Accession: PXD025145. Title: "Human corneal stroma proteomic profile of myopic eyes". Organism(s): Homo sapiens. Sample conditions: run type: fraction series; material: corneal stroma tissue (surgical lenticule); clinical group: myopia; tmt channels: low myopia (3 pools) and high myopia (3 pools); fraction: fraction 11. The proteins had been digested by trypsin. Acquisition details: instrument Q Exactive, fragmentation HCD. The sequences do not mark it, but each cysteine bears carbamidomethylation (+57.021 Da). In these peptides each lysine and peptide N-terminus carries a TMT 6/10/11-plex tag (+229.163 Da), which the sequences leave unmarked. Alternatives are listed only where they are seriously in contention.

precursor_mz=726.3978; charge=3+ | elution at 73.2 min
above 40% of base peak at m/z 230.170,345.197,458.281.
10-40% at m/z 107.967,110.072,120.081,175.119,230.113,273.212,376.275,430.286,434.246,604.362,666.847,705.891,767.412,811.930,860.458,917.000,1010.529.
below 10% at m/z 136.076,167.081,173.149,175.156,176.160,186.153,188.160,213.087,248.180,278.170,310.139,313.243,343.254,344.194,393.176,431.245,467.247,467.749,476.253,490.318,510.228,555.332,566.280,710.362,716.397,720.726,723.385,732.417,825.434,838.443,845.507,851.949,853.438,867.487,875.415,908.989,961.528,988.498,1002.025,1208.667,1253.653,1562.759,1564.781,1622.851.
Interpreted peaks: 376.28 (y1 +K); 490.32 (y2 +N); 604.36 (y3 +N); 732.42 (y4 +Q); 845.51 (y5 +L); 705.89 (y10++); 1622.85 (y12 +PD); 811.93 (y12++); 860.46 (y13++ +P); 917.00 (y14++ +L); 345.20 (b1 +D); 458.28 (b2 +L); 555.33 (b3 +P); 767.41 (b5 +PD); 851.95 (y13-NH3++); 430.29 (a2); 720.73 (precursor-NH3+++); 213.09 (PD internal); 310.14 (PPD internal); 230.17 (cleaved tag)
Rank 1: DLPPDTTLLDLQNNK with a sodium ion in place of a proton (+21.982 Da) (unlocalised) (90%)
Protein match: Decorin (DCN, P07585); Position in protein: 78-92; Measured neutral mass: 2176.172 Da